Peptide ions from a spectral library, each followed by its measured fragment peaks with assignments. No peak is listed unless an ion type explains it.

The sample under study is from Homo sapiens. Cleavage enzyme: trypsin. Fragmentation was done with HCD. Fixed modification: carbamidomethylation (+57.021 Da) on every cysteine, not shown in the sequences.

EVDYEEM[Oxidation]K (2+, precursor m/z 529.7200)
102.055	371	a1
129.102	310	y1-H2O
130.086	57	y1-NH3
136.076	999	immonium Y
147.113	119	y1
201.123	894	a2
211.107	432	b2-H2O
241.083	71	internal-EE-H2O
251.102	463	internal-DY-CO
259.092	100	internal-EE
279.098	101	internal-DY
293.113	67	internal-YE
294.148	274	y2
326.133	89	b3-H2O
358.151	87	y5++
405.176	98	y3-H2O
423.190	130	y3
488.232	143	y4-CH4SO
552.237	439	y4
651.298	124	y5-CH4SO
715.298	119	y5
766.323	456	y6-CH4SO
830.318	632	y6
Conf.: confident